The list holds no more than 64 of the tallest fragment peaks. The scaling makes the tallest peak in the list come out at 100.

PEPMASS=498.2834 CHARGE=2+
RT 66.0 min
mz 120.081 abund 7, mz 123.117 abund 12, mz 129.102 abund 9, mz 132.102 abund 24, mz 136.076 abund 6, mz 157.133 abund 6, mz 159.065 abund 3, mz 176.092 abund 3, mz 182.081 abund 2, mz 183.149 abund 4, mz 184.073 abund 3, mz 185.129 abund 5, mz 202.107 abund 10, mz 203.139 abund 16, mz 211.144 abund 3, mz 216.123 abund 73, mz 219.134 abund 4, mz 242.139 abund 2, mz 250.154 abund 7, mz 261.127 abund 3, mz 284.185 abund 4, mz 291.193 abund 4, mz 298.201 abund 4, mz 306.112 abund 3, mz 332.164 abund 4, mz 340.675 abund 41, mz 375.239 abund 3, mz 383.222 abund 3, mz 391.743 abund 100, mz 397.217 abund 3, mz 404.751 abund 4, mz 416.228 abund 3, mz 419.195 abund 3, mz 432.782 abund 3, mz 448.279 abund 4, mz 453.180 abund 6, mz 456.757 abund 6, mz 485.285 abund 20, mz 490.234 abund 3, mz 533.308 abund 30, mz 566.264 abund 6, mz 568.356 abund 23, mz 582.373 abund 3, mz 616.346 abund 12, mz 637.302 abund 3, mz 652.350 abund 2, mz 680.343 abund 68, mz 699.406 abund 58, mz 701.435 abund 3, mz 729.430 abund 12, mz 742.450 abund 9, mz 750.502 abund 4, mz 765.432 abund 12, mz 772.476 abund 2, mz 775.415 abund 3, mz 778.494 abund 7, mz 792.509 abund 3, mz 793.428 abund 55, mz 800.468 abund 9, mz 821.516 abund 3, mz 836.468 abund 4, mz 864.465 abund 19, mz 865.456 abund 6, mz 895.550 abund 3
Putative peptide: KVFSAM(ox)LAI - 0.99
Modifications: oxidation on M6
Molecular formula: C46H78N10O12S
Precursor error: +0.1 ppm
Explained intensity: 44%
Bond coverage: 5 of 8
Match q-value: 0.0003
Protein match: U3 small nucleolar RNA-associated protein 6 homolog (UTP6, Q9NYH9)
Location: 128-136
Species: Homo sapiens
Observed mass: 994.552 Da
Order not shown by the fragments: K1-F3, S4-A5
Fragment ions: 132.10 -> y1 +I; 203.14 -> y2 +A; 375.24 -> b3 +KVF; 533.31 -> b5 +SA; 680.34 -> b6 +M(ox); 340.68 -> b6^2+; 793.43 -> b7 +L; 397.22 -> b7^2+; 864.47 -> b8 +A; 185.13 -> y2-H2O; 211.14 -> b2-NH3; 616.35 -> b6-CH4SO; 332.16 -> b6-NH3^2+; 729.43 -> b7-CH4SO; 775.42 -> b7-H2O; 800.47 -> b8-CH4SO; 652.35 -> a6; 765.43 -> a7; 836.47 -> a8; 306.11 -> internal SAM(ox); 419.20 -> internal SAM(ox)L; 453.18 -> internal FSAM(ox); 120.08 -> immonium F

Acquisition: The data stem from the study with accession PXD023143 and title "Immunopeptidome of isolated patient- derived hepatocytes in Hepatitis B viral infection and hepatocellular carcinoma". Sample species: Homo sapiens. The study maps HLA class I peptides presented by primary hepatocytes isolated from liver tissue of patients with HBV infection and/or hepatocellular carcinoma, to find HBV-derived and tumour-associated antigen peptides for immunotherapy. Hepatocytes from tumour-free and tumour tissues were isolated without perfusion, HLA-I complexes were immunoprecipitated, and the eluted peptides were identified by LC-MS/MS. Recorded for this sample: extract: HLA-I bound peptides (immunoprecipitation). These are peptides measured without any protease digest. These are HCD spectra acquired on Orbitrap Fusion Lumos.